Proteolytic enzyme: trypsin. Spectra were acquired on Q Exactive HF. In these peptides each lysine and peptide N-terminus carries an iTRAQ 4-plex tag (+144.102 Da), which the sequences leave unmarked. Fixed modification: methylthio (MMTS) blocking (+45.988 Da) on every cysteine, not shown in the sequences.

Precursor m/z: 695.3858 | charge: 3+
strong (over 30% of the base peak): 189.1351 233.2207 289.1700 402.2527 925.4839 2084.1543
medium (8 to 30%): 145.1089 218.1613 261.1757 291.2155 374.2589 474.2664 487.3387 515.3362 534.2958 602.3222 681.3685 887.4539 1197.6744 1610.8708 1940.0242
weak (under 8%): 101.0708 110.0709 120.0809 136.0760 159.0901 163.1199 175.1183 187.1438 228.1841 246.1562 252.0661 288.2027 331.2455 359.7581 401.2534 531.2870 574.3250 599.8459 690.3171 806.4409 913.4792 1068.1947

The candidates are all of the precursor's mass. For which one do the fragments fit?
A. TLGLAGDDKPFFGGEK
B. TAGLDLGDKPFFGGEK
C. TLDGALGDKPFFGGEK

Result: C, TLDGALGDKPFFGGEK. Compare the matched b and y ions: 7 for A, 8 for B and 11 for C.

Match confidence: very strong
Marked peaks: [(120.0809, "F immonium"), (145.1089, "tag ion"), (218.1613, "a1"), (246.1562, "b1"), (291.2155, "y1"), (331.2455, "a2"), (474.2664, "b3"), (531.2870, "b4"), (534.2958, "y4"), (574.3250, "a5"), (602.3222, "b5"), (681.3685, "y5"), (887.4539, "b8"), (925.4839, "y7"), (1197.6744, "y8"), (1610.8708, "y13")]